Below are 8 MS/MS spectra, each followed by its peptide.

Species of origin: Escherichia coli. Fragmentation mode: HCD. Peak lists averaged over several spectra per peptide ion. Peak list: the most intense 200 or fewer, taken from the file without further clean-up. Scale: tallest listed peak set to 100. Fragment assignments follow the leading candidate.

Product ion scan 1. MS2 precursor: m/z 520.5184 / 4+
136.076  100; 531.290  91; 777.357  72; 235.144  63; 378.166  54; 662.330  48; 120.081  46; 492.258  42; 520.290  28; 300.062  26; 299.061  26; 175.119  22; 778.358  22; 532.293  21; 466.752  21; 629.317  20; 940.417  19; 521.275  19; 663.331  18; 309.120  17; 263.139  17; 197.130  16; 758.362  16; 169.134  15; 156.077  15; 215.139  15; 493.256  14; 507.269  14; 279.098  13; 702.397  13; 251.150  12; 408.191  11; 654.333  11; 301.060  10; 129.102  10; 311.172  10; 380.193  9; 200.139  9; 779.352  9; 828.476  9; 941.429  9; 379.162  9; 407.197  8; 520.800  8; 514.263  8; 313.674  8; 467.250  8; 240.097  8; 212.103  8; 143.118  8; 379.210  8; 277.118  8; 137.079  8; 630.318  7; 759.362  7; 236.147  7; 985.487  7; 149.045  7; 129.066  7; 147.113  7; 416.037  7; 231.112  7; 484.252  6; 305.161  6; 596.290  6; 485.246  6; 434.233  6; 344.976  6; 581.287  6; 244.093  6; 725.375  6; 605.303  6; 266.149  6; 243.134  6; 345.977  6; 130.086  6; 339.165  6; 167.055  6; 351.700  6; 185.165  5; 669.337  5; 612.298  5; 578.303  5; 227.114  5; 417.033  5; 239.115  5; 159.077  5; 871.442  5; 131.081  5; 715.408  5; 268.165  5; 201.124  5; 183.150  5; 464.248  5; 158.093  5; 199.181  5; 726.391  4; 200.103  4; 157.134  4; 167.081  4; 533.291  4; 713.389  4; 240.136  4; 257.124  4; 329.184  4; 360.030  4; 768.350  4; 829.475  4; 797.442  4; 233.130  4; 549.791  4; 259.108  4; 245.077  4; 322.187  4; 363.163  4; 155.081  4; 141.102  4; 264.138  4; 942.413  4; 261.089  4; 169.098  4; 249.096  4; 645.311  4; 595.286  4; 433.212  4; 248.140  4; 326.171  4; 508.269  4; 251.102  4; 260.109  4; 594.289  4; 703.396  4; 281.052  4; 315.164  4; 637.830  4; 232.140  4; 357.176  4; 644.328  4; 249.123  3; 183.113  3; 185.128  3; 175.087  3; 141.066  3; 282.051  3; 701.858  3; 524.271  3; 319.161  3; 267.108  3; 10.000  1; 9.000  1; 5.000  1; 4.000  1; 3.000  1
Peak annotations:
175.119,y1 +R
232.140,y2 +G
492.258,y4 +PY
629.317,y5 +H
315.164,y5++
758.362,y6 +E
871.442,y7 +I
985.487,y8 +N
549.791,y9++ +L
251.150,b2 +IH
379.210,b3 +Q
507.269,b4 +Q
654.333,b5 +F
725.375,b6 +A
158.093,y1-NH3
605.303,y10-NH3++
669.337,y11-NH3++
319.161,b5-NH3++
339.165,int. NIE-H2O
357.176,int. NIE
380.193,int. IEH
484.252,int. QQLN
120.081,F immonium
136.076,Y immonium
137.079,Y immonium iso1
493.256,y4 iso1
508.269,b4 iso1
630.318,y5 iso1
759.362,y6 iso1
Sequences that fit:
#1 IHQQFAQQLNIEHPYGR	99%

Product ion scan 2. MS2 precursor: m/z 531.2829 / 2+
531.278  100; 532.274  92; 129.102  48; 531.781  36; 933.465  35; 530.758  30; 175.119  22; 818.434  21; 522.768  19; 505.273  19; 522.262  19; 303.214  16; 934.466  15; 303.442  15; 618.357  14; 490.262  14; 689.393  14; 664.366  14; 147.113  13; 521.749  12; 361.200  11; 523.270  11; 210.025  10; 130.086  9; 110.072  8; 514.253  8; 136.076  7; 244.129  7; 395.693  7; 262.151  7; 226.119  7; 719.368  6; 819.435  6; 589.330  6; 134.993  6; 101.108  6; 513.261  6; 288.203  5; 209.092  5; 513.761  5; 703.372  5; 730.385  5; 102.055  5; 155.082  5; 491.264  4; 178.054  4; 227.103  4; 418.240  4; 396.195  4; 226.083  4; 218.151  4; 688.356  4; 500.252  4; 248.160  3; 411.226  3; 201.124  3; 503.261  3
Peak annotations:
175.119,y1 +R
418.240,y4 +AAT
505.273,y5 +S
618.357,y6 +L
689.393,y7 +A
818.434,y8 +E
933.465,y9 +D
244.129,b2 +KD
226.119,b2-H2O
227.103,b2-NH3
101.108,a1
522.768,parent-NH3++
531.278,parent++
201.124,int. LS
102.055,E immonium
523.270,parent-NH3++ iso1
531.781,parent++ iso1
819.435,y8 iso1
934.466,y9 iso1
Sequences that fit:
#1 KDEALSAATR	99%

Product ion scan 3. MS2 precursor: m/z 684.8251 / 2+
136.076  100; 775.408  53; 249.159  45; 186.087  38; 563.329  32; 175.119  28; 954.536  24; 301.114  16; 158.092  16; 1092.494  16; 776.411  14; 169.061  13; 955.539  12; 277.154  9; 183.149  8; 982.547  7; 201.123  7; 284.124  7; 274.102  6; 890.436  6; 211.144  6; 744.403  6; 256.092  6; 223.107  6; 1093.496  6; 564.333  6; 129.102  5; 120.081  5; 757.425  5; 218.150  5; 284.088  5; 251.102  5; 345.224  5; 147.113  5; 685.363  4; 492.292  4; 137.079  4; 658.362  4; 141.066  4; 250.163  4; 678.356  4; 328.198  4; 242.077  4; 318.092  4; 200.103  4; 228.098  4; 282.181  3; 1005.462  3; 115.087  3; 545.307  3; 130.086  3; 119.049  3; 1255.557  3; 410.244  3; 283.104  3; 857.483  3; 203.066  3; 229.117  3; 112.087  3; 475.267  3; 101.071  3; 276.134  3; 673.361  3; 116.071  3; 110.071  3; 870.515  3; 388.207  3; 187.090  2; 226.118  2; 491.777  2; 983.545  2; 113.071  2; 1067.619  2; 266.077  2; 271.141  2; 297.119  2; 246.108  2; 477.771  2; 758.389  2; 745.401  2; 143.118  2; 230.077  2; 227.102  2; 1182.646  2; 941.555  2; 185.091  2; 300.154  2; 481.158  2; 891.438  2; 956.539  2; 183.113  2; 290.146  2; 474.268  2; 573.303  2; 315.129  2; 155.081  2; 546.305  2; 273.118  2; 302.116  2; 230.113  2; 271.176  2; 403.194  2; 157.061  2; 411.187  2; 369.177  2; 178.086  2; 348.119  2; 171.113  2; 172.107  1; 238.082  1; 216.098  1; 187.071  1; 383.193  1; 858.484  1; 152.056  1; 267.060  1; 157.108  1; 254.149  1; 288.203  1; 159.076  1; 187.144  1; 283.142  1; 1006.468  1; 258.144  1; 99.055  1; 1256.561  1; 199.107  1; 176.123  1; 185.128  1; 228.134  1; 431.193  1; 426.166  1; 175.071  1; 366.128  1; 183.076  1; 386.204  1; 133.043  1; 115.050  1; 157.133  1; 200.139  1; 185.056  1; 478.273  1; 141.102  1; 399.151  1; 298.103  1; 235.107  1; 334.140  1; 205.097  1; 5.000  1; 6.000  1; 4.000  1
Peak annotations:
175.119,y1 +R
288.203,y2 +L
345.224,y3 +G
492.292,y4 +F
563.329,y5 +A
678.356,y6 +D
775.408,y7 +P
388.207,y7++
890.436,y8 +D
1005.462,y9 +D
1092.494,y10 +S
1255.557,y11 +Y
277.154,b2 +IY
157.108,y1-H2O
158.092,y1-NH3
271.176,y2-NH3
328.198,y3-NH3
475.267,y4-NH3
758.389,y7-NH3
249.159,a2
143.118,int. GL-CO
159.076,int. DA-CO
171.113,int. GL
175.071,int. SD-CO
185.056,int. SD-H2O
187.071,int. DA
203.066,int. SD
205.097,int. FG
223.107,int. YS-CO
251.102,int. YS
276.134,int. AFG
284.124,int. PDA
318.092,int. SDD
334.140,int. DAF
348.119,int. YSD-H2O
366.128,int. YSD
399.151,int. DPDA
431.193,int. PDAF
481.158,int. YSDD
112.087,R-NH3 immonium
120.081,F immonium
136.076,Y immonium
137.079,Y immonium iso1
176.123,y1 iso1
250.163,a2 iso1
564.333,y5 iso1
776.411,y7 iso1
891.438,y8 iso1
1006.468,y9 iso1
1093.496,y10 iso1
1256.561,y11 iso1
Sequences that fit:
#1 IYSDDPDAFGLR	99%

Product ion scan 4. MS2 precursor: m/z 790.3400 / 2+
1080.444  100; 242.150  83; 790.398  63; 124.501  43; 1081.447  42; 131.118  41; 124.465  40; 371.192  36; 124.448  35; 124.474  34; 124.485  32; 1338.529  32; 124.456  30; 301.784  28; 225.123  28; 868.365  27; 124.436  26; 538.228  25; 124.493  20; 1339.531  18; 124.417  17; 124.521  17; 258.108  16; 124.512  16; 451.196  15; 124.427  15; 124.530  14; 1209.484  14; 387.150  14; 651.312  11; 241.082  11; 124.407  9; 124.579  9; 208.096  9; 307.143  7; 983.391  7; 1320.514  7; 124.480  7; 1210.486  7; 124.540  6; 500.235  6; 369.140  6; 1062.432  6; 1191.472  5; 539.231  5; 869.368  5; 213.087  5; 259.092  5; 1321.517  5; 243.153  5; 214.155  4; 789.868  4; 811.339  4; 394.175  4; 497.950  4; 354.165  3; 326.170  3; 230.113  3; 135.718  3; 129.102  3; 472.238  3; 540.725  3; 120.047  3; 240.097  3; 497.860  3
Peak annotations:
307.143,y2 +C[Carbamidomethyl]K
394.175,y3 +S
451.196,y4 +G
538.228,y5 +S
651.312,y6 +L
811.339,y7 +C[Carbamidomethyl]
868.365,y8 +G
983.391,y9 +D
1080.444,y10 +P
540.725,y10++
1209.484,y11 +E
1338.529,y12 +E
242.150,b2 +IQ
371.192,b3 +E
500.235,b4 +E
129.102,y1-H2O
1062.432,y10-H2O
1191.472,y11-H2O
1320.514,y12-H2O
225.123,b2-NH3
354.165,b3-NH3
214.155,a2
472.238,a4
213.087,int. PD
230.113,int. QE-CO
240.097,int. QE-H2O
241.082,int. EE-H2O
258.108,int. QE
259.092,int. EE
369.140,int. QEE-H2O
387.150,int. QEE
243.153,b2 iso1
539.231,y5 iso1
869.368,y8 iso1
1081.447,y10 iso1
1210.486,y11 iso1
1321.517,y12-H2O iso1
1339.531,y12 iso1
Sequences that fit:
#1 IQEEPDGC[Carbamidomethyl]LSGSC[Carbamidomethyl]K	99%

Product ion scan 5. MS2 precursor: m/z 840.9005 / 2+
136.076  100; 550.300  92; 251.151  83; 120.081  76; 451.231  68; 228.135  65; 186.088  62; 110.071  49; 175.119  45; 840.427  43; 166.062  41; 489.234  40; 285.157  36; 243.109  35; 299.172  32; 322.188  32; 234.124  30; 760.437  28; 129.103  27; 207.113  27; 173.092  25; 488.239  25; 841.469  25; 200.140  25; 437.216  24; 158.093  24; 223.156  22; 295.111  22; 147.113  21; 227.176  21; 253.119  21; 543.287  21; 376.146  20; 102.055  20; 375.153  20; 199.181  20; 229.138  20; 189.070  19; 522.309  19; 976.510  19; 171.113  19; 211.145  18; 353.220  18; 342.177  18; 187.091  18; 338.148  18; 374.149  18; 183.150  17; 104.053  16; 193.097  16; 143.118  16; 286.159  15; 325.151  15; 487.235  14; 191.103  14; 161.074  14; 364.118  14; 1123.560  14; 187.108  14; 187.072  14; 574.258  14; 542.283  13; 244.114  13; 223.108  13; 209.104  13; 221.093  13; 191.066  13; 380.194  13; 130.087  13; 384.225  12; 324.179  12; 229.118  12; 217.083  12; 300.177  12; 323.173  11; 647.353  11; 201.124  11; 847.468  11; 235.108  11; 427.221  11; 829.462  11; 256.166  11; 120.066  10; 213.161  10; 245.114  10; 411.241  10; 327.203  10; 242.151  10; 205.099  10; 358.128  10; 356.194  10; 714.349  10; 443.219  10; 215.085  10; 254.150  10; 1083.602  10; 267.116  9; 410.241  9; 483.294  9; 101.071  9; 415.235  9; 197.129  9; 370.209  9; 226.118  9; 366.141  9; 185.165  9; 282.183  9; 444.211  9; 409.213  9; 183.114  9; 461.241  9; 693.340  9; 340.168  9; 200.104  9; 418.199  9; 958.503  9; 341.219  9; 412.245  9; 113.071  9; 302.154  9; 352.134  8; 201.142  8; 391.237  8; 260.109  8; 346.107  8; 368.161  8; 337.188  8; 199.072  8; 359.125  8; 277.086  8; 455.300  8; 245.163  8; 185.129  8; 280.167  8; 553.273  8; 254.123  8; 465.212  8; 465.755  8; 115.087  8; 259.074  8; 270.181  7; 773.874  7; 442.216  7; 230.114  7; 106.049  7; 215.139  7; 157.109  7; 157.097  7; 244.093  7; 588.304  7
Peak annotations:
120.066,y1 +T
191.103,y2 +A
251.151,b2 +IH
322.188,b3 +A
451.231,b4 +E
550.300,b5 +V
647.353,b6 +P
760.437,b7 +L
847.468,b8 +S
976.510,b9 +E
102.055,y1-H2O
173.092,y2-H2O
829.462,b8-H2O
415.235,b8-H2O++
958.503,b9-H2O
553.273,b10-H2O++
223.156,a2
522.309,a5
338.148,int. HAE
346.107,int. SEM[Oxidation]-H2O
352.134,int. M[Oxidation]FG
364.118,int. SEM[Oxidation]
368.161,int. FGY
427.221,int. PLSE
437.216,int. HAEV
574.258,int. PLSEM[Oxidation]
104.053,M immonium
110.071,H immonium
120.081,F immonium
136.076,Y immonium
Sequences that fit:
#1 IHAEVPLSEM[Oxidation]FGYAT	99%

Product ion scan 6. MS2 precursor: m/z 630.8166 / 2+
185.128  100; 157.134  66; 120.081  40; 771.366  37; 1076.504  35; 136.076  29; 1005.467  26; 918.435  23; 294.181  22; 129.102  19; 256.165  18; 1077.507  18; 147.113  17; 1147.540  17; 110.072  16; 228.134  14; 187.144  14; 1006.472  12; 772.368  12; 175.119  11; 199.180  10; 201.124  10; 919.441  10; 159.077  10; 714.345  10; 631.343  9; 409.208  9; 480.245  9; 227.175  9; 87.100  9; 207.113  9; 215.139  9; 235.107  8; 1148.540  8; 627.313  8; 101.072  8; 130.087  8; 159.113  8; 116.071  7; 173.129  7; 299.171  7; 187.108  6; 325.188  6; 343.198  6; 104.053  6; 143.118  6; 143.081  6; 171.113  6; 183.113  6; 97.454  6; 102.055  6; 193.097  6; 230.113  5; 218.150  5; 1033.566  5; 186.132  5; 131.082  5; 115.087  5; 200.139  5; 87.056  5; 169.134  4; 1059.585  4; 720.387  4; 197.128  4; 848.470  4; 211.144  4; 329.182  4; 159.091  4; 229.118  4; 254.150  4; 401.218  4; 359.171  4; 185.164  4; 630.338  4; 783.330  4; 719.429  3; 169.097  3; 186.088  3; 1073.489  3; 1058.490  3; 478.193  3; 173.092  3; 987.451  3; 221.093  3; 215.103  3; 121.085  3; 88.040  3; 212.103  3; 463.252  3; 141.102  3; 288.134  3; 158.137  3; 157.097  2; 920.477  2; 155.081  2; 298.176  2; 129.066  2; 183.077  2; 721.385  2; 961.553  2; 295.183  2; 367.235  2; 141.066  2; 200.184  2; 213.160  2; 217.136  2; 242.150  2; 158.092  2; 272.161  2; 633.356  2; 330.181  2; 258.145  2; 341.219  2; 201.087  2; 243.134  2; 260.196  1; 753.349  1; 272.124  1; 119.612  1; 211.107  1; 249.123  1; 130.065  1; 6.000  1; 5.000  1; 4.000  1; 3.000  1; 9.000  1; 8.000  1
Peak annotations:
147.113,y1 +K
294.181,y2 +F
409.208,y3 +D
480.245,y4 +A
627.313,y5 +F
714.345,y6 +S
771.366,y7 +G
918.435,y8 +F
1005.467,y9 +S
1076.504,y10 +A
1147.540,y11 +A
185.128,b2 +IA
256.165,b3 +A
343.198,b4 +S
129.102,y1-H2O
130.087,y1-NH3
753.349,y7-H2O
987.451,y9-H2O
1058.490,y10-H2O
325.188,b4-H2O
157.134,a2
115.087,int. AA-CO
131.082,int. AS-CO
141.066,int. AS-H2O
143.081,int. AA
159.077,int. AS
207.113,int. SF-CO
212.103,int. AAS-H2O
230.113,int. AAS
235.107,int. SF
88.040,D immonium
120.081,F immonium
121.085,F immonium iso1
158.137,a2 iso1
186.132,b2 iso1
295.183,y2 iso1
772.368,y7 iso1
919.441,y8 iso1
1006.472,y9 iso1
1077.507,y10 iso1
1148.540,y11 iso1
Sequences that fit:
#1 IAASFGSFADFK	99%

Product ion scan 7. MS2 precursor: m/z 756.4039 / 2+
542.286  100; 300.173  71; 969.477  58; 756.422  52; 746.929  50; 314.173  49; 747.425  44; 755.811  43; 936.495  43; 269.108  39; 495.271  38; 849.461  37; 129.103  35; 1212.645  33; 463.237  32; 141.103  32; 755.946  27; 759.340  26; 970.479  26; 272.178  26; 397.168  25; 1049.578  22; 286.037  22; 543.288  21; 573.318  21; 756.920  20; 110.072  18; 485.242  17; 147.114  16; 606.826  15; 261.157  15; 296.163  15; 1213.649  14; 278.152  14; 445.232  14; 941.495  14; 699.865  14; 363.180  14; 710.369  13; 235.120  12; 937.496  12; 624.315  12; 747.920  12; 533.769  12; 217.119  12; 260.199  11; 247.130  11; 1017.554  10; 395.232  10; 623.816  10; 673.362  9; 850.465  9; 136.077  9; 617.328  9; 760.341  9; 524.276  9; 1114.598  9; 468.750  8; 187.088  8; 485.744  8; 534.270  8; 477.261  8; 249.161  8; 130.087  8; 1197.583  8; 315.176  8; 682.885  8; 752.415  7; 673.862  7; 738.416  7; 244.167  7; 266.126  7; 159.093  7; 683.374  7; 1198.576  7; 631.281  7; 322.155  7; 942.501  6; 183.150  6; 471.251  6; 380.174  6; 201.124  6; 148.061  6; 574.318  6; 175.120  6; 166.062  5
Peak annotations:
147.114,y1 +K
261.157,y2 +N
495.271,y4 +PH
624.315,y5 +E
752.415,y6 +K
849.461,y7 +P
936.495,y8 +S
468.750,y8++
1049.578,y9 +I
1212.645,y10 +Y
606.826,y10++
699.865,y11++ +W
300.173,b2 +IW
463.237,b3 +Y
1017.554,b8
1114.598,b9 +P
129.103,y1-H2O
130.087,y1-NH3
477.261,y4-H2O
617.328,b10-H2O++
272.178,a2
110.072,H immonium
136.077,Y immonium
159.093,W immonium
850.465,y7 iso1
937.496,y8 iso1
1213.649,y10 iso1
Sequences that fit:
#1 IWYISPKEPHNK	99%

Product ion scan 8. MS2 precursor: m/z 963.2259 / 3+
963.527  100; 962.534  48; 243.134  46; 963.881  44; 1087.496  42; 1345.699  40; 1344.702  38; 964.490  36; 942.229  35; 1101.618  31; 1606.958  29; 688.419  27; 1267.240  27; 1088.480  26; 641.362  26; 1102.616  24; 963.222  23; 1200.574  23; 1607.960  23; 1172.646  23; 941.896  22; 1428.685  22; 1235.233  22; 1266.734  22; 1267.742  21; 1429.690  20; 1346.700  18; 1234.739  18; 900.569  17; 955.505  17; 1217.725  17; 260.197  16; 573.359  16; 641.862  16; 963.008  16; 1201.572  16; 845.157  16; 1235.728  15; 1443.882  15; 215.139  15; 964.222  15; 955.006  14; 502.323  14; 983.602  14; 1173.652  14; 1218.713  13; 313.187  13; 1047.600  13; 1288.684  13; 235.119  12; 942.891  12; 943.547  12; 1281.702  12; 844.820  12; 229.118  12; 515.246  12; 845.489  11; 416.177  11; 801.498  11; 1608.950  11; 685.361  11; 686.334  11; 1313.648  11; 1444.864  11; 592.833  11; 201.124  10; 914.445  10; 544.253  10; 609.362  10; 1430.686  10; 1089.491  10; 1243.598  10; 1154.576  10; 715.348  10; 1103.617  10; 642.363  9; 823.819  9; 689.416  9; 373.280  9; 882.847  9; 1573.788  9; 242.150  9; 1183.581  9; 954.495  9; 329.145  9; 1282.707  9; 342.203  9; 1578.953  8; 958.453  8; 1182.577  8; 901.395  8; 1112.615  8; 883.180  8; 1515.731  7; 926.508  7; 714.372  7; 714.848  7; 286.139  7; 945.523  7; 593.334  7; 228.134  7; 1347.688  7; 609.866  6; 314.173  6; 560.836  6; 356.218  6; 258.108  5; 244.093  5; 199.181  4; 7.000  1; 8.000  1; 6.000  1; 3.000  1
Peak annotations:
688.419,y6
801.498,y7 +I
900.569,y8 +V
1047.600,y9 +M[Oxidation]
592.833,y10++ +H
1281.702,y11 +P
641.362,y11++
1266.734,y22++
844.820,y22+++
243.134,b2 +IE
356.218,b3 +I
1443.882,b13
1606.958,b14 +Y
983.602,y9-CH4SO
560.836,y10-CH4SO++
1217.725,y11-CH4SO
609.362,y11-CH4SO++
714.372,y12-NH3++
1234.739,y22-CH4SO++
215.139,a2
1578.953,a14
941.896,parent-CH4SO+++
963.222,parent+++
314.173,int. DVV
593.334,y10++ iso1
609.866,y11-CH4SO++ iso1
641.862,y11++ iso1
642.363,y11++ iso2
689.416,y6 iso1
845.157,y22+++ iso1
845.489,y22+++ iso2
942.229,parent-CH4SO+++ iso1
1218.713,y11-CH4SO iso1
1235.233,y22-CH4SO++ iso1
1235.728,y22-CH4SO++ iso2
1267.240,y22++ iso1
1267.742,y22++ iso2
1282.707,y11 iso1
1444.864,b13 iso1
1607.960,b14 iso1
1608.950,b14 iso2
Sequences that fit:
#1 IEIPVLPLRDVVVYPHM[Oxidation]VIPLFVGR	90%